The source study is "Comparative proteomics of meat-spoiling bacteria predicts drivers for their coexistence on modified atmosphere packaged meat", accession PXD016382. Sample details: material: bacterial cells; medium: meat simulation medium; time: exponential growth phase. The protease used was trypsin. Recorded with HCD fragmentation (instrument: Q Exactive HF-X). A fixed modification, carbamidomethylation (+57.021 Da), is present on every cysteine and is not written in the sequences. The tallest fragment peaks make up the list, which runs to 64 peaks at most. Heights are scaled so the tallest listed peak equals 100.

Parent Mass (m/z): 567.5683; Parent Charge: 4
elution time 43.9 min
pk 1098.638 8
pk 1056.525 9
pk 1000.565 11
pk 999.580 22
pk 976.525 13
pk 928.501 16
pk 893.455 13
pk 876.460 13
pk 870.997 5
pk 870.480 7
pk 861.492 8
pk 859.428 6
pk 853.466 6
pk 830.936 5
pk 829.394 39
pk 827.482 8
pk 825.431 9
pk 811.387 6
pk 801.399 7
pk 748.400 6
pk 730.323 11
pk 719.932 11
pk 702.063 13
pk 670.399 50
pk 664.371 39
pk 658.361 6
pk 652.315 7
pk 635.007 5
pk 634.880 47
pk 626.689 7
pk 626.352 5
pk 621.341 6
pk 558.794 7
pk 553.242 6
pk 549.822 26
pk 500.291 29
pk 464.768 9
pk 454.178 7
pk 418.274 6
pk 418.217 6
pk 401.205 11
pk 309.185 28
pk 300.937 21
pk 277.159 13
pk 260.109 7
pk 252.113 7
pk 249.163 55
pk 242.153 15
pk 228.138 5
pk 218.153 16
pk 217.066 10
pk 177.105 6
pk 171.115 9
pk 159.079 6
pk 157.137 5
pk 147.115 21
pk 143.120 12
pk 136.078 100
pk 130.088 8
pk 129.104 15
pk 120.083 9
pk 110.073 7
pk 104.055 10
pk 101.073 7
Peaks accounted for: 110.073 (immonium H), 129.104 (y(1)-H2O), 130.088 (y(1)-NH3), 136.078 (immonium Y), 143.120 (internal LG-CO), 147.115 (y(1)), 171.115 (internal LG), 218.153 (y(2)), 228.138 (internal LGG), 242.153 (internal AGL), 249.163 (a(2)), 252.113 (internal GGH), 277.159 (b(2)), 401.205 (internal SDVV), 464.768 (y(8)++), 500.291 (y(9)++), 549.822 (y(10)++), 626.352 (y(18)+++), 626.689 (y(18)+++ 13C), 634.880 (y(12)++), 664.371 (y(20)+++), 670.399 (y(13)++), 702.063 (y(21)+++), 719.932 (y(14)++), 730.323 (b(7)), 801.399 (a(8)), 811.387 (b(8)-H2O), 827.482 (y(7)), 829.394 (b(8)), 861.492 (y(17)-H2O++), 999.580 (y(9)), 1056.525 (b(11)), 1098.638 (y(10))
Leading candidate: YLGGHSDVVAGLVATNRPEIAK
Confidence: confident
Alternatives: none
Elemental formula: C100H163N29O31; Intensity explained: 70%; Cleavages seen: 14 of 21; Protein's organism: Carnobacterium divergens; Measured neutral mass: 2266.244 Da